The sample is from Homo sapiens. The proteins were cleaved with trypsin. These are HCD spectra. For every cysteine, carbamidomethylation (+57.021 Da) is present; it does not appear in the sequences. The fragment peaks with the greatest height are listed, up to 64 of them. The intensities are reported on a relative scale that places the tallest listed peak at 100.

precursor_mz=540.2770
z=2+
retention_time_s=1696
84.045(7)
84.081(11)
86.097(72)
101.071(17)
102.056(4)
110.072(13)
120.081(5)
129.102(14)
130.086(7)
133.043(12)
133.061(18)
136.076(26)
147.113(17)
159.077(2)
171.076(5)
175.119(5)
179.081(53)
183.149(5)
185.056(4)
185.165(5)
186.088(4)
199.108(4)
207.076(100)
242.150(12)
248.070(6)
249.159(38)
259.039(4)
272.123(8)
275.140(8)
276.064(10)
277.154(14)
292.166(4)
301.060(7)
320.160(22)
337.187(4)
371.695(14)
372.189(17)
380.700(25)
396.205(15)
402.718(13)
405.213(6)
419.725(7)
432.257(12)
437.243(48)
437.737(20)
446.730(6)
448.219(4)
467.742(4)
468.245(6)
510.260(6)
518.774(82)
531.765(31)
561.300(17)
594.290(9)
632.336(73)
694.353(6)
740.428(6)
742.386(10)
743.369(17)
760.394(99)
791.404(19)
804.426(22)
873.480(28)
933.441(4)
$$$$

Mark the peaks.
147.113  y1
432.257  y3
561.300  y4
632.336  y5
760.394  y6
380.700  y6^2+
873.480  y7
437.243  y7^2+
207.076  b1
320.160  b2
448.219  b3
933.441  b7
129.102  y1-H2O
130.086  y1-NH3
742.386  y6-H2O
743.369  y6-NH3
371.695  y6-H2O^2+
372.189  y6-NH3^2+
179.081  a1
292.166  a2
531.765  precursor-NH3^2+
242.150  int IQ
84.045  Imm-E-H2O
84.081  Imm-K-NH3
86.097  Imm-L/I
101.071  Imm-Q
102.056  Imm-E
136.076  Imm-Y

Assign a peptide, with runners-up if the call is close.
[Carbamyl]-YIQAEREK 0.99

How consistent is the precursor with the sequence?
Referenced to the computed m/z of 540.2776, the error is -1.2 ppm.

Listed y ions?
y1, y3, y4, y5, y6 and y7.

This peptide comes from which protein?
Serine/threonine-protein phosphatase 1 regulatory subunit 10 (PPP1R10, Q96QC0), residues 484 to 491.

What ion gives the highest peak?
For m/z 207.076, the assignment is b1: the first residue (Y), charge 1+.